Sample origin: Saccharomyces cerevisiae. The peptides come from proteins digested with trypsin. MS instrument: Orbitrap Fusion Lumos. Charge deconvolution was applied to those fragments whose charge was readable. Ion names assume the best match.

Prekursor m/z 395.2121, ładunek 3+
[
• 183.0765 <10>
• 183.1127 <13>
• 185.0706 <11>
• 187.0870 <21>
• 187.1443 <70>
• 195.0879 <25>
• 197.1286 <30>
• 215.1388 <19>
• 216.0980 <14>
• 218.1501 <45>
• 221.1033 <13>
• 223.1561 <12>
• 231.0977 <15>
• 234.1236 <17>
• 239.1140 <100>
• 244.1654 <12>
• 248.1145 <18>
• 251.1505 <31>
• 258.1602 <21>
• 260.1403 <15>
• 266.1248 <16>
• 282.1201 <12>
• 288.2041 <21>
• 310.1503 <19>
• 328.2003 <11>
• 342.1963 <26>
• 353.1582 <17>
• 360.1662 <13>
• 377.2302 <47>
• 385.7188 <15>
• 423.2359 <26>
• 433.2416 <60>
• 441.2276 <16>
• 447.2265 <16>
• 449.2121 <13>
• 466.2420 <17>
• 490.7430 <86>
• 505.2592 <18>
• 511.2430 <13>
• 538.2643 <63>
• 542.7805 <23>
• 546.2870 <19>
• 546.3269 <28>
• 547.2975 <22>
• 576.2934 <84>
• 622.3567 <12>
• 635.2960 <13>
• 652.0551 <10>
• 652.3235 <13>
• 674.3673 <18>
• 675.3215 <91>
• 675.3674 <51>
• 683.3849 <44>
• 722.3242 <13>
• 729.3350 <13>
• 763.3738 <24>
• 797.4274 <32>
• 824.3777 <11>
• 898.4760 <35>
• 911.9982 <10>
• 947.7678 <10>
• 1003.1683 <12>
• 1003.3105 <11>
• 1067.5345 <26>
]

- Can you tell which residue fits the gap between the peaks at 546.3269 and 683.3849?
  The difference is 137.0580, which corresponds to histidine (H), residue mass 137.0589.

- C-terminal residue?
  Lysine, written K.

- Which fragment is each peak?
  - y2, 218.1501
- y4, 433.2416
- y5, 546.3269
- y6, 683.3849
- y6^2, 342.1963
- y7, 797.4274
- y8, 898.4760
- y9^2, 542.7805
- y3-18, 328.2003
- y8-17^2, 441.2276
- y9-17, 1067.5345
- a2, 258.1602
- internal TNH, 353.1582
- internal TNHL, 466.2420

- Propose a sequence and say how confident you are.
  VWTNHLSQAK 99%

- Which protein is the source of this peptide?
  Nucleolar pre-ribosomal-associated protein 2 (URB2, P47108), residues 717 to 726.

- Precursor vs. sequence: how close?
  The calculated m/z equals 395.2121; accordingly, the error equals -0.1 ppm.